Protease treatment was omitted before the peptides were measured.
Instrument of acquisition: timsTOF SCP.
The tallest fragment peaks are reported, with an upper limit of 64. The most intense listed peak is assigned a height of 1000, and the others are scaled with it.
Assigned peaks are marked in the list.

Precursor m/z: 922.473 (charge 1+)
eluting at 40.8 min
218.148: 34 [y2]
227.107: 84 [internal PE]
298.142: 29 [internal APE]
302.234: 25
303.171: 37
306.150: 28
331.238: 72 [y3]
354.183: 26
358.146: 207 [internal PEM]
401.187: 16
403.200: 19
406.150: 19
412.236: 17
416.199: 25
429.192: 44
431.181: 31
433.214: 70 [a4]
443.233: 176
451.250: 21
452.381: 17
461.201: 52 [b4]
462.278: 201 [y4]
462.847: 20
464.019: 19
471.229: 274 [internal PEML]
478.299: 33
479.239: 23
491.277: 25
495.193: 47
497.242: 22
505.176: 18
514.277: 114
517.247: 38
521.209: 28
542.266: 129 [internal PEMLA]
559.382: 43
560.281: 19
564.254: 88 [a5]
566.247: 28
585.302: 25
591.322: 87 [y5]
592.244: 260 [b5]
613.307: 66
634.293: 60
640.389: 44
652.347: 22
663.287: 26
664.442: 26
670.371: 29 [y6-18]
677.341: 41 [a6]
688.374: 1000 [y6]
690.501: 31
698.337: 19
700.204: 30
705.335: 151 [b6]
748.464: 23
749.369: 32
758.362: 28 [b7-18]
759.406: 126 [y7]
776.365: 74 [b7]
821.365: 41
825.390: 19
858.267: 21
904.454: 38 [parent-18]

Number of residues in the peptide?
Its length is 8 residues.

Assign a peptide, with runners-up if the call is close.
YAPEMLAK, almost certain

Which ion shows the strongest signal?
The ion y6 accounts for m/z 688.374: the last 6 residues (PEMLAK), charge 1+.